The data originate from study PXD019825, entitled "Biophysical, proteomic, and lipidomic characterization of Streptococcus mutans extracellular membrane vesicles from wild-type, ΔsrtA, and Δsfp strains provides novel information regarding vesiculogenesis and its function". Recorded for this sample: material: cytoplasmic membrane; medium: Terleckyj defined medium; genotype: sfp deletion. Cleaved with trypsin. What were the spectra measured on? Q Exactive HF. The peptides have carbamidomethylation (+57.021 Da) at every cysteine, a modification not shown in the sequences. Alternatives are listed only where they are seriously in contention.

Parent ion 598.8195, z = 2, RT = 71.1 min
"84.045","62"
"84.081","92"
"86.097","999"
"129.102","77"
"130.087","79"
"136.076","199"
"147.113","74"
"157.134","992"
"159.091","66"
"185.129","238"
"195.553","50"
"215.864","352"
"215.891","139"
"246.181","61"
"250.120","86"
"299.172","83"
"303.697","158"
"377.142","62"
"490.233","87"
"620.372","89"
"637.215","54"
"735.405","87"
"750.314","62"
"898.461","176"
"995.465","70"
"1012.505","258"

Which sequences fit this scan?
AINYDNFLVK
Assignment confidence: 99%

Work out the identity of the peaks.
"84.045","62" [?]
"84.081","92" [immonium K-NH3]
"86.097","999" [immonium L/I]
"129.102","77" [y1-H2O]
"130.087","79" [y1-NH3]
"136.076","199" [immonium Y]
"147.113","74" [y1]
"157.134","992" [a2]
"159.091","66" [?]
"185.129","238" [b2]
"195.553","50" [?]
"215.864","352" [?]
"215.891","139" [?]
"246.181","61" [y2]
"250.120","86" [?]
"299.172","83" [b3]
"303.697","158" [?]
"377.142","62" [?]
"490.233","87" [internal-DNFL]
"620.372","89" [y5]
"637.215","54" [?]
"735.405","87" [y6]
"750.314","62" [?]
"898.461","176" [y7]
"995.465","70" [?]
"1012.505","258" [y8]

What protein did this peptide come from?
D-alanine--D-alanine ligase (ddl, P95803), residues 30 to 39.

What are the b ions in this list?
b2 and b3.